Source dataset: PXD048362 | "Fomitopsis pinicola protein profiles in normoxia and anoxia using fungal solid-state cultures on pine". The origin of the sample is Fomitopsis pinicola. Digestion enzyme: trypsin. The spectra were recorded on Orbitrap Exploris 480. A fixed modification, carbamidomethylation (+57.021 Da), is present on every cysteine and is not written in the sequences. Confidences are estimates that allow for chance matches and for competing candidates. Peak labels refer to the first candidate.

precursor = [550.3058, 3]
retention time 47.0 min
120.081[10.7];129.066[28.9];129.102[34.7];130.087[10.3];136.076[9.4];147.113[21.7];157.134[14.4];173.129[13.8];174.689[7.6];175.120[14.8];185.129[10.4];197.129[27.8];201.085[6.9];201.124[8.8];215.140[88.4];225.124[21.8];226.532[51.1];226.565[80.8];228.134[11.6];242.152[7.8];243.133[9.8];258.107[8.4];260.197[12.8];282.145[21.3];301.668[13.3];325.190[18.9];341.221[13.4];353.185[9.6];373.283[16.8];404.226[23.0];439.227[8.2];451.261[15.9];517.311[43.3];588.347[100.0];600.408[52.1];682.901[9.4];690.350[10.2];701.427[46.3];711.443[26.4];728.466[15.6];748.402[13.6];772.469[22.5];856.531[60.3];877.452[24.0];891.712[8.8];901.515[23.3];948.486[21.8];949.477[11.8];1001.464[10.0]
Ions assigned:
* 175.120 = y1 +R
* 404.226 = y3 +QT
* 517.311 = y4 +L
* 588.347 = y5 +A
* 701.427 = y6 +I
* 772.469 = y7 +A
* 901.515 = y8 +E
* 451.261 = y8^2
* 748.402 = b6
* 877.452 = b7 +E
* 439.227 = b7^2
* 948.486 = b8 +A
* 301.668 = b5-H2O^2
* 136.076 = imm(Y)
Peptide: KYNLTQEAIALQTR
Confidence: 0.99
Mods: none
Formula: C72H121N21O23
Theoretical neutral mass: 1647.8944 Da
Matched intensity: 33%
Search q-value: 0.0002
Protein match: Pentulose kinase (FOMPIDRAFT_1116683, S8EF49)
Observed mass: 1647.896 Da
Stretches of unproven order: K1-Q6, Q12-T13
Probable second peptide in the scan: EIGAQGAVLLK [z=2] - y1 147.113, b2 243.133, y2 260.197, y3 373.283, y6 600.408, y7 728.466, y9 856.531